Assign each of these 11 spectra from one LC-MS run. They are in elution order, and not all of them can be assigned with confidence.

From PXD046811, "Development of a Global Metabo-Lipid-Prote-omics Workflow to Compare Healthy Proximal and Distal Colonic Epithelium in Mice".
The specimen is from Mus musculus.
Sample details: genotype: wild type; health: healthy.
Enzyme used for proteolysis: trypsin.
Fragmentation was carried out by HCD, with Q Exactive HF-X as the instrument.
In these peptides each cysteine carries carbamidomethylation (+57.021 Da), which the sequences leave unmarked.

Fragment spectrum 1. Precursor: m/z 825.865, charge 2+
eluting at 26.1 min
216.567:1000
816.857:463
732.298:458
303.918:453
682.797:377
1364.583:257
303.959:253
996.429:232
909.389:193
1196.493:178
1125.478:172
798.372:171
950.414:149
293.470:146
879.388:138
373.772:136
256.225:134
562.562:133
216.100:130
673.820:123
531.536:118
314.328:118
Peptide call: QSAPAAESSESTSGEGR (confidence 90%)
PTMs: none
Formula: C63H103N21O31
Intensity explained: 36%
Ions assigned:
216.567:1000 "unassigned"
816.857:463 "parent-H2O++"
732.298:458 "unassigned"
303.918:453 "unassigned"
682.797:377 "y14++"
1364.583:257 "y14"
303.959:253 "unassigned"
996.429:232 "y10"
909.389:193 "y9"
1196.493:178 "y12"
1125.478:172 "y11"
798.372:171 "unassigned"
950.414:149 "unassigned"
293.470:146 "unassigned"
879.388:138 "unassigned"
373.772:136 "unassigned"
256.225:134 "unassigned"
562.562:133 "unassigned"
216.100:130 "b2"
673.820:123 "unassigned"
531.536:118 "unassigned"
314.328:118 "unassigned"

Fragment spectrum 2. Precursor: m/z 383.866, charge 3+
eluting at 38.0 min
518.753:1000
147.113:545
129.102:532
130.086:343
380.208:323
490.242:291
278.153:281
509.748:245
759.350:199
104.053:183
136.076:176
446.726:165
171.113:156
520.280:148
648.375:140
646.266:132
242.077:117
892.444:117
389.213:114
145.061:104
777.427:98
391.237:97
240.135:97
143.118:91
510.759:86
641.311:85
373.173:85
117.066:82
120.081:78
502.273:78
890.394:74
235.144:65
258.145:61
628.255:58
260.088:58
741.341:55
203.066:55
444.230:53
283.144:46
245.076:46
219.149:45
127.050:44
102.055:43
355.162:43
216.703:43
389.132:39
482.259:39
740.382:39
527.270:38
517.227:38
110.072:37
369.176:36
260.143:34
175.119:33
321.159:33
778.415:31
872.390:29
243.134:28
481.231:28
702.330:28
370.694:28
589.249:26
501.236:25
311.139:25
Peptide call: LGSDEKEIMK (confidence 99%)
PTMs: none
Formula: C48H84N12O18S
Intensity explained: 80%
Ions assigned:
518.753:1000 "y9++"
147.113:545 "y1"
129.102:532 "y1-H2O"
130.086:343 "y1-NH3"
380.208:323 "y6-H2O++"
490.242:291 "y8++"
278.153:281 "y2"
509.748:245 "y9-H2O++"
759.350:199 "b7"
104.053:183 "Imm-M"
136.076:176 "unassigned"
446.726:165 "y7++"
171.113:156 "b2"
520.280:148 "y4"
648.375:140 "y5"
646.266:132 "unassigned"
242.077:117 "internal GSD-H2O"
892.444:117 "y7"
389.213:114 "y6++"
145.061:104 "internal GS"
777.427:98 "unassigned"
391.237:97 "y3"
240.135:97 "b3-H2O"
143.118:91 "a2"
510.759:86 "unassigned"
641.311:85 "unassigned"
373.173:85 "b4"
117.066:82 "internal GS-CO"
120.081:78 "unassigned"
502.273:78 "y4-H2O"
890.394:74 "unassigned"
235.144:65 "unassigned"
258.145:61 "b3"
628.255:58 "unassigned"
260.088:58 "internal GSD"
741.341:55 "b7-H2O"
203.066:55 "internal SD"
444.230:53 "unassigned"
283.144:46 "unassigned"
245.076:46 "internal DE"
219.149:45 "unassigned"
127.050:44 "internal GS-H2O"
102.055:43 "Imm-E"
355.162:43 "b4-H2O"
216.703:43 "unassigned"
389.132:39 "internal GSDE"
482.259:39 "unassigned"
740.382:39 "unassigned"
527.270:38 "unassigned"
517.227:38 "unassigned"
110.072:37 "unassigned"
369.176:36 "unassigned"
260.143:34 "y2-H2O"
175.119:33 "unassigned"
321.159:33 "unassigned"
778.415:31 "unassigned"
872.390:29 "unassigned"
243.134:28 "internal EI"
481.231:28 "unassigned"
702.330:28 "unassigned"
370.694:28 "unassigned"
589.249:26 "unassigned"
501.236:25 "unassigned"
311.139:25 "unassigned"

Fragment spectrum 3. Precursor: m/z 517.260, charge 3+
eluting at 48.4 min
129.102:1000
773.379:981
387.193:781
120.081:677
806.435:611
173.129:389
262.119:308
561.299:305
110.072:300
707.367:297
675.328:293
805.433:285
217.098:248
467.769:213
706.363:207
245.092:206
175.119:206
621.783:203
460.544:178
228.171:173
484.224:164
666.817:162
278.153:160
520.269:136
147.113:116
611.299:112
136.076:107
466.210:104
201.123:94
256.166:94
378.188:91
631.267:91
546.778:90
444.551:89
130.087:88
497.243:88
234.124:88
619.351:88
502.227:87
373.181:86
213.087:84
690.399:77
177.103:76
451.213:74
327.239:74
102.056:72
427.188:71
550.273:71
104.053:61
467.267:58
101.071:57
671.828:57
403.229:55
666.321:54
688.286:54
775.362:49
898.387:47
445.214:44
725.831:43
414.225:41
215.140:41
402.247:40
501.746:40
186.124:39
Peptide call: TVQEVTEMDSVRR (confidence 90%)
PTMs: none
Formula: C62H108N20O24S
Intensity explained: 15%
Ions assigned:
129.102:1000 "unassigned"
773.379:981 "unassigned"
387.193:781 "unassigned"
120.081:677 "unassigned"
806.435:611 "unassigned"
173.129:389 "a2"
262.119:308 "unassigned"
561.299:305 "unassigned"
110.072:300 "unassigned"
707.367:297 "unassigned"
675.328:293 "y11++"
805.433:285 "unassigned"
217.098:248 "unassigned"
467.769:213 "unassigned"
706.363:207 "unassigned"
245.092:206 "unassigned"
175.119:206 "y1"
621.783:203 "unassigned"
460.544:178 "unassigned"
228.171:173 "unassigned"
484.224:164 "unassigned"
666.817:162 "y11-NH3++"
278.153:160 "unassigned"
520.269:136 "unassigned"
147.113:116 "unassigned"
611.299:112 "y10++"
136.076:107 "unassigned"
466.210:104 "unassigned"
201.123:94 "b2"
256.166:94 "unassigned"
378.188:91 "unassigned"
631.267:91 "unassigned"
546.778:90 "y9++"
444.551:89 "unassigned"
130.087:88 "unassigned"
497.243:88 "y8++"
234.124:88 "unassigned"
619.351:88 "unassigned"
502.227:87 "unassigned"
373.181:86 "unassigned"
213.087:84 "unassigned"
690.399:77 "unassigned"
177.103:76 "unassigned"
451.213:74 "unassigned"
327.239:74 "unassigned"
102.056:72 "Imm-E"
427.188:71 "unassigned"
550.273:71 "unassigned"
104.053:61 "Imm-M"
467.267:58 "unassigned"
101.071:57 "Imm-Q"
671.828:57 "unassigned"
403.229:55 "unassigned"
666.321:54 "y11-H2O++"
688.286:54 "unassigned"
775.362:49 "unassigned"
898.387:47 "unassigned"
445.214:44 "unassigned"
725.831:43 "unassigned"
414.225:41 "unassigned"
215.140:41 "unassigned"
402.247:40 "unassigned"
501.746:40 "unassigned"
186.124:39 "unassigned"
Likely co-fragmented peptide: VKVGVNGFGR, charge 2, m/z 516.80; its peaks: 228.171 -> b2, 327.239 -> b3, 550.273 -> y5, 706.363 -> y7, 805.433 -> y8

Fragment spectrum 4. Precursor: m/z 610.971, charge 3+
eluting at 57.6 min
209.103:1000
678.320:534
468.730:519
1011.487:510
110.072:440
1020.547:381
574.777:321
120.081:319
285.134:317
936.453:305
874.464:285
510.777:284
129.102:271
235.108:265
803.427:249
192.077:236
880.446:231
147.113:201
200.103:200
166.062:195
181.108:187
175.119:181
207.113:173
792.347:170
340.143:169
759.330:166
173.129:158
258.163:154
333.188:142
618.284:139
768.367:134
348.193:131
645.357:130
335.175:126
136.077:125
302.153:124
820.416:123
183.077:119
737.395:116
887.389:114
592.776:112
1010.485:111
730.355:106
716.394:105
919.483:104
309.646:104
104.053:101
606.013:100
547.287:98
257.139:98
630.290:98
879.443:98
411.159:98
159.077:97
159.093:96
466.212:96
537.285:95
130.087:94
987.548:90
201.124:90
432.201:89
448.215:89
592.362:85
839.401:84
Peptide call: TPLSHYQLVSSPSDSGR (confidence 60%); or AHMEKEREEALCSLK (confidence 5%); or another sequence or form (confidence 35%)
Ions assigned for the leading candidate:
209.103:1000 "unassigned"
678.320:534 "unassigned"
468.730:519 "unassigned"
1011.487:510 "unassigned"
110.072:440 "Imm-H"
1020.547:381 "unassigned"
574.777:321 "unassigned"
120.081:319 "unassigned"
285.134:317 "unassigned"
936.453:305 "unassigned"
874.464:285 "unassigned"
510.777:284 "unassigned"
129.102:271 "unassigned"
235.108:265 "unassigned"
803.427:249 "unassigned"
192.077:236 "unassigned"
880.446:231 "unassigned"
147.113:201 "unassigned"
200.103:200 "unassigned"
166.062:195 "unassigned"
181.108:187 "unassigned"
175.119:181 "y1"
207.113:173 "unassigned"
792.347:170 "y8"
340.143:169 "unassigned"
759.330:166 "unassigned"
173.129:158 "unassigned"
258.163:154 "unassigned"
333.188:142 "unassigned"
618.284:139 "y6"
768.367:134 "unassigned"
348.193:131 "unassigned"
645.357:130 "unassigned"
335.175:126 "unassigned"
136.077:125 "Imm-Y"
302.153:124 "unassigned"
820.416:123 "unassigned"
183.077:119 "unassigned"
737.395:116 "unassigned"
887.389:114 "unassigned"
592.776:112 "unassigned"
1010.485:111 "unassigned"
730.355:106 "unassigned"
716.394:105 "unassigned"
919.483:104 "unassigned"
309.646:104 "y6++"
104.053:101 "unassigned"
606.013:100 "unassigned"
547.287:98 "unassigned"
257.139:98 "unassigned"
630.290:98 "unassigned"
879.443:98 "unassigned"
411.159:98 "unassigned"
159.077:97 "unassigned"
159.093:96 "unassigned"
466.212:96 "unassigned"
537.285:95 "unassigned"
130.087:94 "unassigned"
987.548:90 "unassigned"
201.124:90 "unassigned"
432.201:89 "unassigned"
448.215:89 "unassigned"
592.362:85 "unassigned"
839.401:84 "unassigned"
Likely co-fragmented peptide: AYIASAGADALAK, charge 2, m/z 611.33; its peaks: 147.113 -> y1, 235.108 -> b2, 348.193 -> b3, 645.357 -> y7, 716.394 -> y8, 803.427 -> y9, 874.464 -> y10, 987.548 -> y11

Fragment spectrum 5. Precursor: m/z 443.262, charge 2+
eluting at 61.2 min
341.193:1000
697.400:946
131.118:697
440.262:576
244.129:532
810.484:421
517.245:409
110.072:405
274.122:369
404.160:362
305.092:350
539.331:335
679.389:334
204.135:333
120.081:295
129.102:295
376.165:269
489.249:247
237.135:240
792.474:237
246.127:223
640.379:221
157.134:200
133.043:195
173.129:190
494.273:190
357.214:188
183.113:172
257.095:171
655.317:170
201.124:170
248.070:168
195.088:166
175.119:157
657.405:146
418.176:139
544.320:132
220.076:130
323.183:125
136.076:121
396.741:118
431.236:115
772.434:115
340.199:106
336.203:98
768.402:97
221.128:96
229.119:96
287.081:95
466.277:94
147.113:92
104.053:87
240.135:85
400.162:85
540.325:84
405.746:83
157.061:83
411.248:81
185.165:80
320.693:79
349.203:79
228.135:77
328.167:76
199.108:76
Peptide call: LDLLQQR (confidence 90%)
PTMs: none
Formula: C38H68N12O12
Intensity explained: 9%
Ions assigned:
341.193:1000 "unassigned"
697.400:946 "unassigned"
131.118:697 "unassigned"
440.262:576 "unassigned"
244.129:532 "unassigned"
810.484:421 "unassigned"
517.245:409 "unassigned"
110.072:405 "unassigned"
274.122:369 "unassigned"
404.160:362 "unassigned"
305.092:350 "unassigned"
539.331:335 "unassigned"
679.389:334 "unassigned"
204.135:333 "unassigned"
120.081:295 "unassigned"
129.102:295 "unassigned"
376.165:269 "unassigned"
489.249:247 "unassigned"
237.135:240 "unassigned"
792.474:237 "unassigned"
246.127:223 "unassigned"
640.379:221 "y5-NH3"
157.134:200 "unassigned"
133.043:195 "unassigned"
173.129:190 "unassigned"
494.273:190 "unassigned"
357.214:188 "unassigned"
183.113:172 "unassigned"
257.095:171 "unassigned"
655.317:170 "unassigned"
201.124:170 "a2"
248.070:168 "unassigned"
195.088:166 "unassigned"
175.119:157 "y1"
657.405:146 "y5"
418.176:139 "unassigned"
544.320:132 "y4"
220.076:130 "unassigned"
323.183:125 "unassigned"
136.076:121 "unassigned"
396.741:118 "unassigned"
431.236:115 "y3"
772.434:115 "y6"
340.199:106 "unassigned"
336.203:98 "unassigned"
768.402:97 "unassigned"
221.128:96 "unassigned"
229.119:96 "b2"
287.081:95 "unassigned"
466.277:94 "unassigned"
147.113:92 "unassigned"
104.053:87 "unassigned"
240.135:85 "unassigned"
400.162:85 "unassigned"
540.325:84 "unassigned"
405.746:83 "unassigned"
157.061:83 "unassigned"
411.248:81 "unassigned"
185.165:80 "unassigned"
320.693:79 "y5-NH3++"
349.203:79 "unassigned"
228.135:77 "unassigned"
328.167:76 "unassigned"
199.108:76 "unassigned"
Likely co-fragmented peptide: LCSGVLGTVVHGK, charge 3, m/z 442.91; its peaks: 147.113 -> y1, 204.135 -> y2, 274.122 -> b2, 341.193 -> y3, 418.176 -> b4, 440.262 -> y4, 517.245 -> b5, 539.331 -> y5, 697.400 -> y7, 810.484 -> y8

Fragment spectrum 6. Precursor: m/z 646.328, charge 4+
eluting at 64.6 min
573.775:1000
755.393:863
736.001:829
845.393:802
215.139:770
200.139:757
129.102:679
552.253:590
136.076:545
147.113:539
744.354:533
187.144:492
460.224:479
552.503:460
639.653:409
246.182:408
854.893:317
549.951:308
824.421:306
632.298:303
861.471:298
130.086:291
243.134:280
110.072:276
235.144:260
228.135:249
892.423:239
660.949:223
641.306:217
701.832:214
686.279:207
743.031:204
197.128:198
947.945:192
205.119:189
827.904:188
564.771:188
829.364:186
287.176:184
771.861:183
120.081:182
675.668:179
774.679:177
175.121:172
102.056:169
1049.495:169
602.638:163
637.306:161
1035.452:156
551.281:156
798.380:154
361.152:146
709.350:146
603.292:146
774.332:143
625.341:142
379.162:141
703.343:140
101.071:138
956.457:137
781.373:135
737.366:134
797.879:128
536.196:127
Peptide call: ELLTTLQEASKSPGENCQHQLAK (confidence 90%)
PTMs: only the fixed ones
Formula: C108H180N32O39S
Intensity explained: 29%
Ions assigned:
573.775:1000 "unassigned"
755.393:863 "unassigned"
736.001:829 "unassigned"
845.393:802 "unassigned"
215.139:770 "a2"
200.139:757 "y2-H2O"
129.102:679 "y1-H2O"
552.253:590 "unassigned"
136.076:545 "unassigned"
147.113:539 "y1"
744.354:533 "unassigned"
187.144:492 "unassigned"
460.224:479 "unassigned"
552.503:460 "unassigned"
639.653:409 "unassigned"
246.182:408 "unassigned"
854.893:317 "unassigned"
549.951:308 "unassigned"
824.421:306 "unassigned"
632.298:303 "y11-H2O++"
861.471:298 "unassigned"
130.086:291 "y1-NH3"
243.134:280 "b2"
110.072:276 "Imm-H"
235.144:260 "unassigned"
228.135:249 "unassigned"
892.423:239 "y16++"
660.949:223 "unassigned"
641.306:217 "y11++"
701.832:214 "unassigned"
686.279:207 "unassigned"
743.031:204 "y20+++"
197.128:198 "unassigned"
947.945:192 "y17-NH3++"
205.119:189 "unassigned"
827.904:188 "y15++"
564.771:188 "unassigned"
829.364:186 "unassigned"
287.176:184 "unassigned"
771.861:183 "unassigned"
120.081:182 "unassigned"
675.668:179 "y18+++"
774.679:177 "unassigned"
175.121:172 "unassigned"
102.056:169 "a1"
1049.495:169 "unassigned"
602.638:163 "unassigned"
637.306:161 "unassigned"
1035.452:156 "unassigned"
551.281:156 "unassigned"
798.380:154 "unassigned"
361.152:146 "unassigned"
709.350:146 "y19+++"
603.292:146 "unassigned"
774.332:143 "unassigned"
625.341:142 "unassigned"
379.162:141 "unassigned"
703.343:140 "unassigned"
101.071:138 "Imm-Q"
956.457:137 "y17++"
781.373:135 "unassigned"
737.366:134 "unassigned"
797.879:128 "unassigned"
536.196:127 "unassigned"

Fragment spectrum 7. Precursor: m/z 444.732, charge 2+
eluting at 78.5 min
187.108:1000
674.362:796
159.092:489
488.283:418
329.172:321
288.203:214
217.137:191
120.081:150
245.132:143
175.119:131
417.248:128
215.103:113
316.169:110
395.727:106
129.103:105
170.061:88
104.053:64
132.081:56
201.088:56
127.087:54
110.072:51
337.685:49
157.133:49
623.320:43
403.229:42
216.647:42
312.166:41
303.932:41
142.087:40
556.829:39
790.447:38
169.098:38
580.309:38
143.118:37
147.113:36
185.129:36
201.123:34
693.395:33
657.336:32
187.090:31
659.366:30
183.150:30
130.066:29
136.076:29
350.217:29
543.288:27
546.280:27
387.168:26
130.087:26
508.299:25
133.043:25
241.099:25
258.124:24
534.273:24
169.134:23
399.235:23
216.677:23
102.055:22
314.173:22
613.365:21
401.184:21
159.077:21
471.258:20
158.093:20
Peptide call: DVWAELR (confidence 99%)
PTMs: none
Formula: C40H61N11O12
Intensity explained: 64%
Ions assigned:
187.108:1000 "a2"
674.362:796 "y5"
159.092:489 "Imm-W"
488.283:418 "y4"
329.172:321 "y5-NH3++"
288.203:214 "y2"
217.137:191 "unassigned"
120.081:150 "unassigned"
245.132:143 "unassigned"
175.119:131 "y1"
417.248:128 "y3"
215.103:113 "b2"
316.169:110 "unassigned"
395.727:106 "unassigned"
129.103:105 "unassigned"
170.061:88 "unassigned"
104.053:64 "unassigned"
132.081:56 "unassigned"
201.088:56 "internal AE"
127.087:54 "unassigned"
110.072:51 "unassigned"
337.685:49 "y5++"
157.133:49 "unassigned"
623.320:43 "unassigned"
403.229:42 "unassigned"
216.647:42 "unassigned"
312.166:41 "unassigned"
303.932:41 "unassigned"
142.087:40 "unassigned"
556.829:39 "unassigned"
790.447:38 "unassigned"
169.098:38 "unassigned"
580.309:38 "unassigned"
143.118:37 "unassigned"
147.113:36 "unassigned"
185.129:36 "unassigned"
201.123:34 "unassigned"
693.395:33 "unassigned"
657.336:32 "y5-NH3"
187.090:31 "unassigned"
659.366:30 "unassigned"
183.150:30 "unassigned"
130.066:29 "unassigned"
136.076:29 "unassigned"
350.217:29 "unassigned"
543.288:27 "unassigned"
546.280:27 "unassigned"
387.168:26 "internal WAE"
130.087:26 "unassigned"
508.299:25 "unassigned"
133.043:25 "unassigned"
241.099:25 "unassigned"
258.124:24 "internal WA"
534.273:24 "unassigned"
169.134:23 "unassigned"
399.235:23 "y3-H2O"
216.677:23 "unassigned"
102.055:22 "Imm-E"
314.173:22 "internal AEL"
613.365:21 "unassigned"
401.184:21 "b3"
159.077:21 "unassigned"
471.258:20 "y4-NH3"
158.093:20 "y1-NH3"

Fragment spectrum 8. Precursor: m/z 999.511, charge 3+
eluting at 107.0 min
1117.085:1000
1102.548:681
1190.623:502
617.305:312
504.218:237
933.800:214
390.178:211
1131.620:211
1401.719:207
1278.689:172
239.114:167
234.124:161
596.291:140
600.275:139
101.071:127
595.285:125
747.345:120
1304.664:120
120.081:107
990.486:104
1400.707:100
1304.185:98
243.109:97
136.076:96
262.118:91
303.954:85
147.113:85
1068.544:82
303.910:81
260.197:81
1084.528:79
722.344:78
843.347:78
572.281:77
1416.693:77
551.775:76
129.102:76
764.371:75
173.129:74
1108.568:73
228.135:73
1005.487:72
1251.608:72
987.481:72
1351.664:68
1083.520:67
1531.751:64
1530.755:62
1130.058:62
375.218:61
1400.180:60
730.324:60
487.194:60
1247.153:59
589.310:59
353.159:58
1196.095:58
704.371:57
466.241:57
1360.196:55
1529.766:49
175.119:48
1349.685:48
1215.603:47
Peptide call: NFQNIFPPSATLHLSNIPPSVTMDDLK (confidence 99%)
PTMs: none
Formula: C135H210N34O41S
Intensity explained: 64%
Ions assigned:
1117.085:1000 "y21++"
1102.548:681 "y10"
1190.623:502 "y22++"
617.305:312 "b5"
504.218:237 "b4"
933.800:214 "unassigned"
390.178:211 "b3"
1131.620:211 "unassigned"
1401.719:207 "unassigned"
1278.689:172 "unassigned"
239.114:167 "unassigned"
234.124:161 "a2"
596.291:140 "unassigned"
600.275:139 "b5-NH3"
101.071:127 "Imm-Q"
595.285:125 "unassigned"
747.345:120 "b6-NH3"
1304.664:120 "unassigned"
120.081:107 "Imm-F"
990.486:104 "unassigned"
1400.707:100 "unassigned"
1304.185:98 "y24++"
243.109:97 "internal QN"
136.076:96 "unassigned"
262.118:91 "b2"
303.954:85 "unassigned"
147.113:85 "y1"
1068.544:82 "y20++"
303.910:81 "unassigned"
260.197:81 "y2"
1084.528:79 "y10-H2O"
722.344:78 "y6"
843.347:78 "unassigned"
572.281:77 "unassigned"
1416.693:77 "y13"
551.775:76 "y10++"
129.102:76 "y1-H2O"
764.371:75 "b6"
173.129:74 "unassigned"
1108.568:73 "y21-NH3++"
228.135:73 "internal NI"
1005.487:72 "y9"
1251.608:72 "unassigned"
987.481:72 "y9-H2O"
1351.664:68 "unassigned"
1083.520:67 "unassigned"
1531.751:64 "unassigned"
1530.755:62 "unassigned"
1130.058:62 "unassigned"
375.218:61 "y3"
1400.180:60 "unassigned"
730.324:60 "unassigned"
487.194:60 "b4-NH3"
1247.153:59 "y23++"
589.310:59 "a5"
353.159:58 "y6-NH3++"
1196.095:58 "unassigned"
704.371:57 "unassigned"
466.241:57 "unassigned"
1360.196:55 "unassigned"
1529.766:49 "y14"
175.119:48 "unassigned"
1349.685:48 "unassigned"
1215.603:47 "unassigned"

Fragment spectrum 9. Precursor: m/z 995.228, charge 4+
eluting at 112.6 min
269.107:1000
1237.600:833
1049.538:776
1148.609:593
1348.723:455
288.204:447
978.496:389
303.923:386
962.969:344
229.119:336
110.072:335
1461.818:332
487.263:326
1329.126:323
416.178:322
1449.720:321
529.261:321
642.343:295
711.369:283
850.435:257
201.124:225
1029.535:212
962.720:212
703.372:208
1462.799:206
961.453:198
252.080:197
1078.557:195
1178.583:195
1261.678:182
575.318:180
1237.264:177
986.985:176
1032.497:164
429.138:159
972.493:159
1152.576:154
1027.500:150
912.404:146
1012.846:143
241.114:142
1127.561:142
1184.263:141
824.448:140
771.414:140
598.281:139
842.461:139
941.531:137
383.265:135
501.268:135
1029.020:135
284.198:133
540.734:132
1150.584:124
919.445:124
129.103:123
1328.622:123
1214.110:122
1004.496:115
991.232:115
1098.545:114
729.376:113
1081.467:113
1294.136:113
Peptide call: MHCSGLAWHPDVATQMVLASEDDRLPVIQMWDLR (confidence 90%)
PTMs: only the fixed ones
Formula: C173H269N49O51S4
Intensity explained: 23%
Ions assigned:
269.107:1000 "b2"
1237.600:833 "unassigned"
1049.538:776 "unassigned"
1148.609:593 "unassigned"
1348.723:455 "unassigned"
288.204:447 "y2"
978.496:389 "unassigned"
303.923:386 "unassigned"
962.969:344 "unassigned"
229.119:336 "unassigned"
110.072:335 "Imm-H"
1461.818:332 "unassigned"
487.263:326 "unassigned"
1329.126:323 "unassigned"
416.178:322 "unassigned"
1449.720:321 "y25++"
529.261:321 "unassigned"
642.343:295 "unassigned"
711.369:283 "unassigned"
850.435:257 "unassigned"
201.124:225 "unassigned"
1029.535:212 "unassigned"
962.720:212 "unassigned"
703.372:208 "unassigned"
1462.799:206 "unassigned"
961.453:198 "unassigned"
252.080:197 "unassigned"
1078.557:195 "y18++"
1178.583:195 "unassigned"
1261.678:182 "unassigned"
575.318:180 "unassigned"
1237.264:177 "y32+++"
986.985:176 "unassigned"
1032.497:164 "unassigned"
429.138:159 "b3"
972.493:159 "y16++"
1152.576:154 "unassigned"
1027.500:150 "unassigned"
912.404:146 "unassigned"
1012.846:143 "unassigned"
241.114:142 "a2"
1127.561:142 "unassigned"
1184.263:141 "unassigned"
824.448:140 "unassigned"
771.414:140 "y12++"
598.281:139 "unassigned"
842.461:139 "unassigned"
941.531:137 "unassigned"
383.265:135 "unassigned"
501.268:135 "unassigned"
1029.020:135 "y17++"
284.198:133 "internal VLA"
540.734:132 "b9++"
1150.584:124 "unassigned"
919.445:124 "unassigned"
129.103:123 "unassigned"
1328.622:123 "unassigned"
1214.110:122 "unassigned"
1004.496:115 "unassigned"
991.232:115 "unassigned"
1098.545:114 "unassigned"
729.376:113 "unassigned"
1081.467:113 "unassigned"
1294.136:113 "y22++"
Likely co-fragmented peptide: ASEQILSLVAQFQNNSKL, charge 2, m/z 995.54; its peaks: 416.178 -> b4, 529.261 -> b5, 642.343 -> b6, 703.372 -> y6, 729.376 -> b7, 842.461 -> b8, 850.435 -> y7, 941.531 -> b9, 978.496 -> y8, 1049.538 -> y9, 1148.609 -> y10, 1261.678 -> y11, 1348.723 -> y12

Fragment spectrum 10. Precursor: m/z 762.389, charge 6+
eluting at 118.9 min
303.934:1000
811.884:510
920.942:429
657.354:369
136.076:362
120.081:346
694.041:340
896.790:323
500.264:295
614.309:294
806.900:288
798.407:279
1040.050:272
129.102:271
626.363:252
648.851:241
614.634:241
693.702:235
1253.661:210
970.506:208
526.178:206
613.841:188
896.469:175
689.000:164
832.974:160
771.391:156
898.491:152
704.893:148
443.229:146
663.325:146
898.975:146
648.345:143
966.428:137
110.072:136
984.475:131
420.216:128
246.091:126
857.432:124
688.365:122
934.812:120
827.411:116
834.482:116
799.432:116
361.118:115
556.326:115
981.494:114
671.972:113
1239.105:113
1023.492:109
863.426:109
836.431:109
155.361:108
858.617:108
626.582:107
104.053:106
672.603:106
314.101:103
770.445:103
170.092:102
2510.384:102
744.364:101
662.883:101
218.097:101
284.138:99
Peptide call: HILRPYLAFDSILCEALQHNLPPFTPPPHTEDSVYPMPR (confidence 60%); or another sequence or form (confidence 40%)
Ions assigned:
303.934:1000 "unassigned"
811.884:510 "y14++"
920.942:429 "unassigned"
657.354:369 "b11++"
136.076:362 "Imm-Y"
120.081:346 "Imm-F"
694.041:340 "unassigned"
896.790:323 "unassigned"
500.264:295 "y4"
614.309:294 "unassigned"
806.900:288 "unassigned"
798.407:279 "unassigned"
1040.050:272 "unassigned"
129.102:271 "unassigned"
626.363:252 "unassigned"
648.851:241 "b11-NH3++"
614.634:241 "unassigned"
693.702:235 "unassigned"
1253.661:210 "unassigned"
970.506:208 "unassigned"
526.178:206 "unassigned"
613.841:188 "b10++"
896.469:175 "unassigned"
689.000:164 "y18+++"
832.974:160 "unassigned"
771.391:156 "unassigned"
898.491:152 "unassigned"
704.893:148 "b12-H2O++"
443.229:146 "internal PPFT"
663.325:146 "y5"
898.975:146 "unassigned"
648.345:143 "b11-H2O++"
966.428:137 "unassigned"
110.072:136 "Imm-H"
984.475:131 "y17++"
420.216:128 "unassigned"
246.091:126 "unassigned"
857.432:124 "unassigned"
688.365:122 "unassigned"
934.812:120 "unassigned"
827.411:116 "unassigned"
834.482:116 "unassigned"
799.432:116 "unassigned"
361.118:115 "internal CEA"
556.326:115 "b9++"
981.494:114 "unassigned"
671.972:113 "unassigned"
1239.105:113 "unassigned"
1023.492:109 "unassigned"
863.426:109 "unassigned"
836.431:109 "unassigned"
155.361:108 "unassigned"
858.617:108 "unassigned"
626.582:107 "unassigned"
104.053:106 "Imm-M"
672.603:106 "unassigned"
314.101:103 "unassigned"
770.445:103 "b13++"
170.092:102 "unassigned"
2510.384:102 "unassigned"
744.364:101 "unassigned"
662.883:101 "unassigned"
218.097:101 "unassigned"
284.138:99 "unassigned"

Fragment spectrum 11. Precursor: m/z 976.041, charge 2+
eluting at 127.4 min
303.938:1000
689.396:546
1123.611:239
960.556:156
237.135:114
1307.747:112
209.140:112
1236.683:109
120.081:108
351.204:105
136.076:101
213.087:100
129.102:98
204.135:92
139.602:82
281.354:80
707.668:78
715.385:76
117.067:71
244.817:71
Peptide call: GLMTLQALYGTIPQIFGK (confidence 90%)
PTMs: none
Formula: C91H147N21O24S
Intensity explained: 51%
Ions assigned:
303.938:1000 "unassigned"
689.396:546 "y6"
1123.611:239 "y10"
960.556:156 "y9"
237.135:114 "unassigned"
1307.747:112 "y12"
209.140:112 "unassigned"
1236.683:109 "y11"
120.081:108 "Imm-F"
351.204:105 "y3"
136.076:101 "Imm-Y"
213.087:100 "unassigned"
129.102:98 "y1-H2O"
204.135:92 "y2"
139.602:82 "unassigned"
281.354:80 "unassigned"
707.668:78 "unassigned"
715.385:76 "b7"
117.067:71 "unassigned"
244.817:71 "unassigned"